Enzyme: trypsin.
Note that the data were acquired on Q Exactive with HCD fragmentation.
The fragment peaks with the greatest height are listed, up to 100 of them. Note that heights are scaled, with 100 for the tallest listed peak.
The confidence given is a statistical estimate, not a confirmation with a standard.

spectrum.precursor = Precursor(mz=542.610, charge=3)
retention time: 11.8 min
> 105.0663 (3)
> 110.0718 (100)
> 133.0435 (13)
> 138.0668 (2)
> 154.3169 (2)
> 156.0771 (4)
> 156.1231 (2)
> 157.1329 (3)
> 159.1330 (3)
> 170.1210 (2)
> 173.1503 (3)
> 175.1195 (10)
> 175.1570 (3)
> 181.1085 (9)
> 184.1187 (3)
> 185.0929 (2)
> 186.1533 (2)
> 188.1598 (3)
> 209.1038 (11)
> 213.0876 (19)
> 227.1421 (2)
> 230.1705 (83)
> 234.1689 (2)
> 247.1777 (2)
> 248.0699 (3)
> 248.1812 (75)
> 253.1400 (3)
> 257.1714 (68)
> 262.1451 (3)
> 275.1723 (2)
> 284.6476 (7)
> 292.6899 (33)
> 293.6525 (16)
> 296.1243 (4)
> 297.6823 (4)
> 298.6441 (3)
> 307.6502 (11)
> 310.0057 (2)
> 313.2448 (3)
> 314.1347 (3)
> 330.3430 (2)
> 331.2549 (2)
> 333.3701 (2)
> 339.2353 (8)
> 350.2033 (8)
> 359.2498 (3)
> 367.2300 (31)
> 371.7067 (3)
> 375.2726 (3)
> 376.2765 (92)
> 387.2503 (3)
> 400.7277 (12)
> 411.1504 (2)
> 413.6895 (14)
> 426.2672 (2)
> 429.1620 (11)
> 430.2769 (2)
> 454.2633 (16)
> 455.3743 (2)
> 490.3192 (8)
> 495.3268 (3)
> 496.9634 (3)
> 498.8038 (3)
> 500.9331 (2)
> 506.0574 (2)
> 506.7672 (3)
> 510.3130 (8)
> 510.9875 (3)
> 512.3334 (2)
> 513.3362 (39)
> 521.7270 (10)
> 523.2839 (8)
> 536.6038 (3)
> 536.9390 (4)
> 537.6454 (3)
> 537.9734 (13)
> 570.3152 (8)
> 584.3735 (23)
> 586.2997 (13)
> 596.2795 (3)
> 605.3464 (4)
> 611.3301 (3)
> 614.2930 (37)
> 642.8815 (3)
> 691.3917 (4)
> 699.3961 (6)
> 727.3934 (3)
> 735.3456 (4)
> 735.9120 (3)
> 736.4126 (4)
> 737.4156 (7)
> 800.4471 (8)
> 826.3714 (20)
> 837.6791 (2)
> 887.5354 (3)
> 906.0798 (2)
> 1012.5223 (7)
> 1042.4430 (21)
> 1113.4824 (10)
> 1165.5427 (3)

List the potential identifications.
* (tmt)-HSC(cam)PDTDAHK(tmt) [secure]

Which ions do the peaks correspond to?
110.0718 is imm H; 133.0435 is imm C(cam); 181.1085 is AH-CO internal; 184.1187 is b1²⁺; 185.0929 is PD-CO internal; 209.1038 is AH internal; 213.0876 is PD internal; 230.1705 is intact tag; 248.0699 is SC(cam) internal; 257.1714 is y2²⁺; 292.6899 is y3²⁺; 296.1243 is PDT-H2O internal; 298.6441 is b3-H2O²⁺; 307.6502 is b3²⁺; 314.1347 is PDT internal; 339.2353 is a1; 350.2033 is y4²⁺; 359.2498 is y1-NH3; 367.2300 is b1; 376.2765 is y1; 400.7277 is y5²⁺; 413.6895 is b5²⁺; 426.2672 is a2; 429.1620 is PDTD internal; 454.2633 is b2; 495.3268 is y2-H2O; 506.7672 is y7²⁺; 513.3362 is y2; 521.7270 is b7²⁺; 536.6038 is p-H2O³⁺; 536.9390 is p-NH3³⁺; 584.3735 is y3; 586.2997 is a3; 596.2795 is b3-H2O; 614.2930 is b3; 699.3961 is y4; 800.4471 is y5; 826.3714 is b5; 1012.5223 is y7; 1042.4430 is b7; 1113.4824 is b8